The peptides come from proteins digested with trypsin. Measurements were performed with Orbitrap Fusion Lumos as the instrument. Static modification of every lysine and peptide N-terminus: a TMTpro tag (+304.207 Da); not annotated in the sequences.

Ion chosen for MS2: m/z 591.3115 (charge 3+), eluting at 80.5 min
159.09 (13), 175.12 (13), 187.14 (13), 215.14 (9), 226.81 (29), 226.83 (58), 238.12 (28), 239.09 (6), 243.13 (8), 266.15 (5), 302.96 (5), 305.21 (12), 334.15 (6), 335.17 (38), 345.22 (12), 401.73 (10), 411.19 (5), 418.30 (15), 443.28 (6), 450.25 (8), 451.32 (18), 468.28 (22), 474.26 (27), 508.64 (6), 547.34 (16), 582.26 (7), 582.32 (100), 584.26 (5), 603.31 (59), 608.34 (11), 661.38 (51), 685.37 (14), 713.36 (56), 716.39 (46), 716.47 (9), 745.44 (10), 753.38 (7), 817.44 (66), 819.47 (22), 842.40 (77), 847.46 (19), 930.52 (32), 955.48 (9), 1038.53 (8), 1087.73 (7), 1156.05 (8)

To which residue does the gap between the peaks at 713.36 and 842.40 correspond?
The spacing of 129.04 matches glutamate (E), whose residue mass is 129.04.

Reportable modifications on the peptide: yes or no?
Negative.

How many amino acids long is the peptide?
Residues: 12.

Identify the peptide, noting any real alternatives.
YNMELTLEEAVR
Confidence: very high, 99%

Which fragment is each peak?
b2	582.32
b4	842.40
y7	817.44
y5	603.31
b3	713.36
y6	716.39
y8	930.52
y4	474.26
b1	468.28
a3	685.37
y1	175.12
internal-LT-CO	187.14
y3	345.22
intact tag	305.21
b5	955.48
internal-LT	215.14
internal-EL	243.13
b6-H2O	1038.53

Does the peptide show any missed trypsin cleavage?
It has none.